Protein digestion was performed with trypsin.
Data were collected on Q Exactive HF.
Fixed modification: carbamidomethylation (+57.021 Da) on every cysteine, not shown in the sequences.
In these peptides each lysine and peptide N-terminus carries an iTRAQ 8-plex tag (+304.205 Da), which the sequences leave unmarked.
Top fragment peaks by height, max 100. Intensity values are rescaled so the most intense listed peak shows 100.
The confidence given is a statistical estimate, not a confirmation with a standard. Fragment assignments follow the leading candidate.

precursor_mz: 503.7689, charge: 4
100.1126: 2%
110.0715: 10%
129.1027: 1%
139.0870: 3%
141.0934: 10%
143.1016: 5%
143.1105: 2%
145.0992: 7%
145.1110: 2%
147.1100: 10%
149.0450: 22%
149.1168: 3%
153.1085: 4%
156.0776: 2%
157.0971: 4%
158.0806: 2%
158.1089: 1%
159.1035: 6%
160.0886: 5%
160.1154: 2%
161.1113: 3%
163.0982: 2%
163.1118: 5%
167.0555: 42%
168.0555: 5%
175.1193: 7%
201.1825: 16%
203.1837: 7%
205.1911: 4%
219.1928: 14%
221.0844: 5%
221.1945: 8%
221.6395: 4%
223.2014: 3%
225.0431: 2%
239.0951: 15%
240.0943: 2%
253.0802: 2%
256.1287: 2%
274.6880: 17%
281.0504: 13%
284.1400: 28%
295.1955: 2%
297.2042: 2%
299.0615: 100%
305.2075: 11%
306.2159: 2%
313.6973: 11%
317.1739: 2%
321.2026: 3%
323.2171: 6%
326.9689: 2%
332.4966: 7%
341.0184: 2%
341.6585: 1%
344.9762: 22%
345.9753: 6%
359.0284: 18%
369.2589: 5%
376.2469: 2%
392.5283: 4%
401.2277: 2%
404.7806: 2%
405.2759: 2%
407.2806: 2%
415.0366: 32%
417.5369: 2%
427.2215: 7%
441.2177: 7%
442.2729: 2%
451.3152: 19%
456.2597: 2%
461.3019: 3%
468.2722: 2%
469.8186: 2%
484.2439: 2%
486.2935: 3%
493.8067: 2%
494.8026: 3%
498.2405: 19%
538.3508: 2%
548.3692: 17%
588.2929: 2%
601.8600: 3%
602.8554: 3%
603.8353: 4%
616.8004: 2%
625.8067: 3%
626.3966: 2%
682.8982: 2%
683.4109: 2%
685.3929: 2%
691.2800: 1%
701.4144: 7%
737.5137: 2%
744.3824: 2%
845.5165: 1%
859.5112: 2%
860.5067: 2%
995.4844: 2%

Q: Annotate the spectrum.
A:
mz,ion
451.3152,y1 +K
548.3692,y2 +P
274.6880,y2^2
442.2729,b1 +H
221.6395,b1^2
744.3824,b4 +ACA
441.2177,b5^2 +H
995.4844,b6 +N
498.2405,b6^2
332.4966,b6^3
625.8067,b9^2 +PTG
417.5369,b9^3
588.2929,b8-H2O^2
616.8004,b9-H2O^2
110.0715,immonium H

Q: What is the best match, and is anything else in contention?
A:
1. HACAHNPTGVDPK | confident, 98%

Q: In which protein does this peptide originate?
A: Aspartate aminotransferase (C7M84_010897, A0A3R7MVJ7), residues 207 to 219.

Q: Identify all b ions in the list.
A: b1, b4, b5, b6 and b9.